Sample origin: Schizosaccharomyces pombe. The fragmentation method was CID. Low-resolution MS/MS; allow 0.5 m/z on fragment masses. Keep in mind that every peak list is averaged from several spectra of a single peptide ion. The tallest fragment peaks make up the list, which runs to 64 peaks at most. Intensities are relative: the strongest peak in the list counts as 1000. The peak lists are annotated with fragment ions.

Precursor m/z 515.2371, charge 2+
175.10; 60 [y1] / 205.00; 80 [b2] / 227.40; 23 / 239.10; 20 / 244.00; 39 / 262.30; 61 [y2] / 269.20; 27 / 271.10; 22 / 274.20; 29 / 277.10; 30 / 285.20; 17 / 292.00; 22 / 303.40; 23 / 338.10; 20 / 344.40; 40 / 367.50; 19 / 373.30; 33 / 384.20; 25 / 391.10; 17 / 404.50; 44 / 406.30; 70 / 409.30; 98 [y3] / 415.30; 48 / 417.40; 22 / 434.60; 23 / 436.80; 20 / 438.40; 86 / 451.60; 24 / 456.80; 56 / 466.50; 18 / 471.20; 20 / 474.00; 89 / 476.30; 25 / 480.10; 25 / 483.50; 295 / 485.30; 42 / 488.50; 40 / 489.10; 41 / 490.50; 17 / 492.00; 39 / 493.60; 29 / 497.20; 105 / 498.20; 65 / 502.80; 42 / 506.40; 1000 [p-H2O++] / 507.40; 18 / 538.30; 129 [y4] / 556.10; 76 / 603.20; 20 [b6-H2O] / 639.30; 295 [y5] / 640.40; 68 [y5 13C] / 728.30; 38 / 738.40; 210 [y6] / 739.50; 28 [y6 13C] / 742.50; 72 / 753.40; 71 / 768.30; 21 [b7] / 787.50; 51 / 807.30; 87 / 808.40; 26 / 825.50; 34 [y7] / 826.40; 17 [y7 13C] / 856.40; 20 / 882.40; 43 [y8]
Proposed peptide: M[Oxidation]GSVTEFSR
Confidence: 99%
PTMs: oxidation on M1
Molecular formula: C42H68N12O16S
Calculated monoisotopic mass: 1028.4597 Da
Source protein: NuA4 acetyltransferase complex subunit Tra2 (tra2, Q10064)
Species: Schizosaccharomyces pombe